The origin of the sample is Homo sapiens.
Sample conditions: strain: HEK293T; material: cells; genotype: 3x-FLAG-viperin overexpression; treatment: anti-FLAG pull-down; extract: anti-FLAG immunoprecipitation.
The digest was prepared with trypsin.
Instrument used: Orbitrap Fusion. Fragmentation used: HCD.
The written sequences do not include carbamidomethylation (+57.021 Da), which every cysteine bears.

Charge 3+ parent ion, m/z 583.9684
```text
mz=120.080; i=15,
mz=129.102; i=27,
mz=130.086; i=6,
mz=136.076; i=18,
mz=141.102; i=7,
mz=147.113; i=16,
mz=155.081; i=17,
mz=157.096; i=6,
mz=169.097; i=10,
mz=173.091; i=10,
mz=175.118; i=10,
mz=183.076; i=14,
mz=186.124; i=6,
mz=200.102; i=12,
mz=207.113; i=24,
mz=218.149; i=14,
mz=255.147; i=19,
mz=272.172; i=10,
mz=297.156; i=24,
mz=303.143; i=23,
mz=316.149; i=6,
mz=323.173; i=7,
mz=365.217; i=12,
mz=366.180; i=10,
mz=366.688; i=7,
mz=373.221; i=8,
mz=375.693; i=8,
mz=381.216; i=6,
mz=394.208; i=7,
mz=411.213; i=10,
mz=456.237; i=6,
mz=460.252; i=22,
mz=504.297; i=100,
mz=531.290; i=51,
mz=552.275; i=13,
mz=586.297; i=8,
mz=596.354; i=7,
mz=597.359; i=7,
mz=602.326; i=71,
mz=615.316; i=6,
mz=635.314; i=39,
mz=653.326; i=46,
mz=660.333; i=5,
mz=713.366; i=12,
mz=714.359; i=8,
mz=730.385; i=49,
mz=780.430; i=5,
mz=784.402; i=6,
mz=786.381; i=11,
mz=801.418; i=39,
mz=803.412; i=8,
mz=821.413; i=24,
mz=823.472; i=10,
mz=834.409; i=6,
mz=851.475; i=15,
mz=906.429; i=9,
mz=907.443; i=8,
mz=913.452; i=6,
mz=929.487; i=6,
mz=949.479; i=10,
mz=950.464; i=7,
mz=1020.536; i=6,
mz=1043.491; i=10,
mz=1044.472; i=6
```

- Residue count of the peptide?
  Its length is 19 residues.

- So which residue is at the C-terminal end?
  Arginine, R.

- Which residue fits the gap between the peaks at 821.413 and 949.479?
  They sit 128.066 apart, and that matches glutamine (Q) (residue mass 128.059).

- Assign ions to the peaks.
  175.118 is y1+ +R | 272.172 is y2+ +P | 373.221 is y3+ +T | 460.252 is y4+ +S | 531.290 is y5+ +A | 602.326 is y6+ +A | 730.385 is y7+ +Q | 801.418 is y8+ +A | 929.487 is y9+ +Q | 552.275 is b7+ | 653.326 is b8+ +T | 821.413 is b10+ +PA | 949.479 is b11+ +Q | 255.147 is y2-NH3+ | 713.366 is y7-NH3+ | 784.402 is y8-NH3+ | 456.237 is y9-H2O++ | 635.314 is b8-H2O+ | 803.412 is b10-H2O+ | 157.096 is a2+ | 141.102 is int. PA-CO | 155.081 is int. GP | 169.097 is int. PA | 173.091 is int. AT | 200.102 is int. AQ | 297.156 is int. PAQ | 323.173 is int. PAGP | 394.208 is int. PAGPA

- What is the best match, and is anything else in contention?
  SPAGPAATPAQAQAASTPR
Estimated confidence: 0.99
Not ruled out: none in contention

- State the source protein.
  Treacle protein (TCOF1, Q13428), residues 967 to 985.

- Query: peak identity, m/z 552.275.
  What appears at m/z 552.275 is b7+, namely the first 7 residues (SPAGPAA), charge 1+.

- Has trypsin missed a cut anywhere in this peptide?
  No missed cleavages.